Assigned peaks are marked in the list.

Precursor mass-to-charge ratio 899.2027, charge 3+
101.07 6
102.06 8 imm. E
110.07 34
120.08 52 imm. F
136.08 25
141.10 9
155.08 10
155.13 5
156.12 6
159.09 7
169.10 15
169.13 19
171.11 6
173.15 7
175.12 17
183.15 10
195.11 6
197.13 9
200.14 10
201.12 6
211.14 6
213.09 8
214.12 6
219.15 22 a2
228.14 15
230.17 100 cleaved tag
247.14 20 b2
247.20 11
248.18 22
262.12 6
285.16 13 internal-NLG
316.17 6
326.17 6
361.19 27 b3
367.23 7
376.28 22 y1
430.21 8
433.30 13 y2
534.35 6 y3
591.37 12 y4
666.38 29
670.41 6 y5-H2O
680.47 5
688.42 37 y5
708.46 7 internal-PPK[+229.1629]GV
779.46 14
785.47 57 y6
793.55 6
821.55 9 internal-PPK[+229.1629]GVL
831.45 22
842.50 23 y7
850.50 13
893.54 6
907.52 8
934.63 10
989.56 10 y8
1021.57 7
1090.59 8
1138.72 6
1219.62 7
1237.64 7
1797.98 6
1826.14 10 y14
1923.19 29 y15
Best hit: FVNLGIEPPK[+229.1629]GVLLFGPPGTGK[+229.1629] (99%)
Elemental formula: C123[13C]8H209N27[15N]2O31
Precursor error: -0.6 ppm
Bonds covered: 12 of 21
Source protein: 26S proteasome regulatory subunit 7 (PSMC2, P35998)

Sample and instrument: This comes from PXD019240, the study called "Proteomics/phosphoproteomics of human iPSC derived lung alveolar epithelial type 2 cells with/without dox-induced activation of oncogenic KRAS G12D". Taxon: Homo sapiens. Digestion was done with trypsin. The measurements were made on Q Exactive HF-X. Fragment m/z values are singly charged equivalents where a charge could be assigned, and as recorded otherwise.